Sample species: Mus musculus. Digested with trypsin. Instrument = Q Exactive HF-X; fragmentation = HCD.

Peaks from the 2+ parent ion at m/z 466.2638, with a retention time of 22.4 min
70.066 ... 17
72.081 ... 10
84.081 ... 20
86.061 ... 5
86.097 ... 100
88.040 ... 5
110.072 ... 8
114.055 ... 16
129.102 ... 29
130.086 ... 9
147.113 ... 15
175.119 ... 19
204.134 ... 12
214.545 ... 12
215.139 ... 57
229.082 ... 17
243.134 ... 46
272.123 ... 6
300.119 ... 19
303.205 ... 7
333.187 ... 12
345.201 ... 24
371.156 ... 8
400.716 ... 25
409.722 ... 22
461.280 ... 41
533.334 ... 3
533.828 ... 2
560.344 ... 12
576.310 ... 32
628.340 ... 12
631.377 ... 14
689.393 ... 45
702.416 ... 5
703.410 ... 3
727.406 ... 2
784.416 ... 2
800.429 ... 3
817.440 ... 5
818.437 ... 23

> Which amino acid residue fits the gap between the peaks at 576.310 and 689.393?
A residue mass of 113.084, that of leucine or isoleucine (L/I), matches the observed gap of 113.083.

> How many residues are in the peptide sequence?
The peptide has 8 residues.

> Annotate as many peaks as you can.
ion	m/z
y1 +R	175.119
y3 +SA	333.187
y4 +K	461.280
y5 +D	576.310
y6 +L	689.393
y6^2	345.201
y7 +E	818.437
y7^2	409.722
b2 +IE	243.134
y7-H2O	800.429
y7-H2O^2	400.716
a2	215.139
Imm-K-NH3	84.081
Imm-L/I	86.097
Imm-D	88.040

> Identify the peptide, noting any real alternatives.
IELDKSAR [99%]

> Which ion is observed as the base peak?
m/z: 86.097 | Ion: Imm-L/I | Description: the immonium ion of leucine or isoleucine

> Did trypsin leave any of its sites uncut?
Total missed: 1 (after K5).